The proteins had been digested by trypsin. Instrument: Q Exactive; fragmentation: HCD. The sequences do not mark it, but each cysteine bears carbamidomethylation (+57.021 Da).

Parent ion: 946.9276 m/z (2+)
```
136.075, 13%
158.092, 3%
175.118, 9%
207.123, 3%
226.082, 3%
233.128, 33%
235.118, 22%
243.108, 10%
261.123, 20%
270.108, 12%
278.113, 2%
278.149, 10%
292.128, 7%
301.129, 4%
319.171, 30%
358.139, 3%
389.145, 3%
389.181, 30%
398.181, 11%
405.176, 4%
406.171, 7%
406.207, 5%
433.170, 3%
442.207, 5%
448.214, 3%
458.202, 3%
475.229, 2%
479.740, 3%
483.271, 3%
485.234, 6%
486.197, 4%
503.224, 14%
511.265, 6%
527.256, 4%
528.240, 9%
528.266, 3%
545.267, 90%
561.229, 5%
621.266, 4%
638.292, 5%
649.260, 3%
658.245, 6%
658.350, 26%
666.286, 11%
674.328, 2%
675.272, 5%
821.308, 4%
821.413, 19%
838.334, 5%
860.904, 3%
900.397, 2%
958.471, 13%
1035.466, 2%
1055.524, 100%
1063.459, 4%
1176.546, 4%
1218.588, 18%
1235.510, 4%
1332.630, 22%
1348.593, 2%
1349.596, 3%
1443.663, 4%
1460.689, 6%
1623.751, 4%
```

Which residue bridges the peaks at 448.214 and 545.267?
The step is 97.053; proline (P) has residue mass 97.053 and matches it.

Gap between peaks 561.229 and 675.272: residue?
The step is 114.043; asparagine (N) has residue mass 114.043 and matches it.

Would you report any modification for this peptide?
Modifications to report: none.

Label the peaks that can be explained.
175.118 = y1 +R, 319.171 = y3 +GS, 448.214 = y4 +E, 545.267 = y5 +P, 658.350 = y6 +I, 821.413 = y7 +Y, 958.471 = y8 +H, 479.740 = y8++, 1055.524 = y9 +P, 528.266 = y9++, 1218.588 = y10 +Y, 1332.630 = y11 +N, 1460.689 = y12 +Q, 1623.751 = y13 +Y, 860.904 = y14++ +P, 270.108 = b3 +GDP, 433.170 = b4 +Y, 561.229 = b5 +Q, 675.272 = b6 +N, 838.334 = b7 +Y, 1235.510 = b10 +PHY, 1348.593 = b11 +I, 158.092 = y1-NH3, 527.256 = y5-H2O, 528.240 = y5-NH3, 1443.663 = y12-NH3, 658.245 = b6-NH3, 821.308 = b7-NH3, 666.286 = b11-NH3++, 405.176 = a4, 207.123 = internal-PH-CO, 233.128 = internal-PY-CO, 235.118 = internal-PH, 243.108 = internal-QN, 261.123 = internal-PY, 278.113 = internal-NY, 292.128 = internal-YQ, 301.129 = internal-HY, 389.181 = internal-PYQ, 398.181 = internal-YPH, 406.171 = internal-YQN, 503.224 = internal-PYQN, 511.265 = internal-PHYI, 136.075 = imm. Y, 1349.596 = b11 isotope

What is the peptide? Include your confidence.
{"GDPYQNYPHYIPEGSR": "99%"}

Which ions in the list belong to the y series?
y1, y3, y4, y5, y6, y7, y8, y9, y10, y11, y12, y13 and y14.